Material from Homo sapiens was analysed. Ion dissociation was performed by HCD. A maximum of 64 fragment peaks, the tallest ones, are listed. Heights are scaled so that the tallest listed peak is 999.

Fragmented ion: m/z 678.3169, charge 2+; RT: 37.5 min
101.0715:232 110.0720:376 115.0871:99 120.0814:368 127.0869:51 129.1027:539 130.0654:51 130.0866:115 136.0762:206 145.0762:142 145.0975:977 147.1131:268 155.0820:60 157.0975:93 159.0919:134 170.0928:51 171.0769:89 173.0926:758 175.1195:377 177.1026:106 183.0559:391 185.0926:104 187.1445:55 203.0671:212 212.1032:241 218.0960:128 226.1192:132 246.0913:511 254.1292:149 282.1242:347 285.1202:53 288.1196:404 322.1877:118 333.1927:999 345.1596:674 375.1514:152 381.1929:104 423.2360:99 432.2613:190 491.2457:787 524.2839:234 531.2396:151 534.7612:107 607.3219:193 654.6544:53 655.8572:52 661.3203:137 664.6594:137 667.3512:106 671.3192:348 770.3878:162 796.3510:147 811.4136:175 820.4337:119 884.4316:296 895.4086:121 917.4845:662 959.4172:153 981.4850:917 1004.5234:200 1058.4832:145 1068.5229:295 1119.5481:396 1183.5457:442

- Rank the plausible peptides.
  TADSPNVM(ox)TTFR (prob. 0.99)

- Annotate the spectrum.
  145.0975 is a2, 981.4850 is y8, 491.2457 is y8²⁺, 173.0926 is b2, 917.4845 is y8-CH4SO, 1183.5457 is y10, 288.1196 is b3, 1119.5481 is y10-CH4SO, 175.1195 is y1, 120.0814 is immonium F, 671.3192 is y5, 884.4316 is y7, 1068.5229 is y9, 212.1032 is internal-PN, 524.2839 is y4, 203.0671 is internal-DS, 1004.5234 is y9-CH4SO, 607.3219 is y5-CH4SO, 770.3878 is y6, 375.1514 is b4, 820.4337 is y7-CH4SO, 322.1877 is y2, 534.7612 is y9²⁺, 185.0926 is internal-SP, 423.2360 is y3, 157.0975 is internal-SP-CO, 155.0820 is b2-H2O